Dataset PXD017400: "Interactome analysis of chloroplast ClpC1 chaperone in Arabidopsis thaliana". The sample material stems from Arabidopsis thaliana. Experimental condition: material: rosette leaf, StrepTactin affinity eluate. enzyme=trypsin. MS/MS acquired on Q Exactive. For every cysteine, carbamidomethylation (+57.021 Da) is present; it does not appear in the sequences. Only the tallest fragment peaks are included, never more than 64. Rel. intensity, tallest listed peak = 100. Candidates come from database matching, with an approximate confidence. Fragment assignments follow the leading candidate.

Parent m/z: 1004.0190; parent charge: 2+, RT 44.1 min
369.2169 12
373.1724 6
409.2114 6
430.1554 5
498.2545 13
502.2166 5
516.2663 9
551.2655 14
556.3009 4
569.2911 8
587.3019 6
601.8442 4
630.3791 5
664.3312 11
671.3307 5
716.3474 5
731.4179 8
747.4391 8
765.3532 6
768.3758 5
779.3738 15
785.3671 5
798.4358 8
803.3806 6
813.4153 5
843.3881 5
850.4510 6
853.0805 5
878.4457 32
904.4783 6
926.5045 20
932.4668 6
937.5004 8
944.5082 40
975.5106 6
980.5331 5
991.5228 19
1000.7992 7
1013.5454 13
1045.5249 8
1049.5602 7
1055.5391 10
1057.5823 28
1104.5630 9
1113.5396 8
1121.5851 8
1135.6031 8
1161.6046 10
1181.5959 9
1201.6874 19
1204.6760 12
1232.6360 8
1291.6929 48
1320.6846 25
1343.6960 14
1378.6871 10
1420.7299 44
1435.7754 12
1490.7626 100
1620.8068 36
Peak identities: y8 = 944.5082, y9 +L = 1057.5823, y10 +F = 1204.6760, y11 +S = 1291.6929, y12 +E = 1420.7299, y14 +EA = 1620.8068, b5 = 516.2663, b6 +A = 587.3019, b7 +E = 716.3474, b8 +S = 803.3806, b12 = 1320.6846, b14 +GI = 1490.7626, y8-H2O = 926.5045, b4-H2O = 369.2169, b5-H2O = 498.2545, b6-H2O = 569.2911, b8-H2O = 785.3671, b10-H2O = 1045.5249, TAEA internal = 373.1724
Suggested sequence: TLTAEAESFLKEGIQEQL (confidence 0.99)
Formula: C88H143N21O32
Source protein: ATP synthase subunit alpha, chloroplastic (atpA, P56757)
Specificity: one end was not made by the enzyme
Order not fixed by the main ion series: T1-A4, K11-E12, G13-I14, Q15-L18